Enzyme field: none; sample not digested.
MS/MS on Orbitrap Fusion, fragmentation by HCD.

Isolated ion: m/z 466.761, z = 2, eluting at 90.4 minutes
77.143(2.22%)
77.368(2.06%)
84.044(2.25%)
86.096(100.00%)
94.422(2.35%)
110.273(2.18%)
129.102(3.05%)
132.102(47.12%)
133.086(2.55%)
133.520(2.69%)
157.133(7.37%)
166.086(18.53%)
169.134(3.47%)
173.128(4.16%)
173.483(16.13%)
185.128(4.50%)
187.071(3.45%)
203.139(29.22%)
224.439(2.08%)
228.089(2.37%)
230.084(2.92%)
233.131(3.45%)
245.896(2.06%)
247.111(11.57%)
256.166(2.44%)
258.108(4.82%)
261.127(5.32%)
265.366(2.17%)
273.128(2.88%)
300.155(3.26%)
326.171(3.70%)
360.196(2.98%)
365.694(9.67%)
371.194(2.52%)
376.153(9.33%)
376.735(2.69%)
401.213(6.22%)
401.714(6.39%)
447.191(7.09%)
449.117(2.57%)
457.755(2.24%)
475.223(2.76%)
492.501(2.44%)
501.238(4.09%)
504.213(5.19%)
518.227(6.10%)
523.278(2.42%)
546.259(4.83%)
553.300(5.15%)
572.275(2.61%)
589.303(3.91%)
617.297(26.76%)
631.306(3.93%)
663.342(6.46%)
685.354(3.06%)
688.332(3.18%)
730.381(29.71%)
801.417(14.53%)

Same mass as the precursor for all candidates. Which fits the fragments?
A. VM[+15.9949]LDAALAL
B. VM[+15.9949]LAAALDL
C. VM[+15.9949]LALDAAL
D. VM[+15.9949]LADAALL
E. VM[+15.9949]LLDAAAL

VM[+15.9949]LDAALAL, labeled A.

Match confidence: very high, 99%
Interpreted peaks:
L/I immonium	86.096
y1	132.102
y2-H2O	185.128
int(DA)	187.071
y2	203.139
int(M[+15.9949]L-CO)	233.131
b2	247.111
int(AAL)	256.166
int(DAA)	258.108
int(M[+15.9949]L)	261.127
int(LDA)	300.155
b3	360.196
int(LDAA)	371.194
int(M[+15.9949]LD)	376.153
int(M[+15.9949]LDA)	447.191
precursor-H2O++	457.755
b4	475.223
b5	546.259
b6-CH4SO	553.300
a6	589.303
b6	617.297
b7	730.381
b8	801.417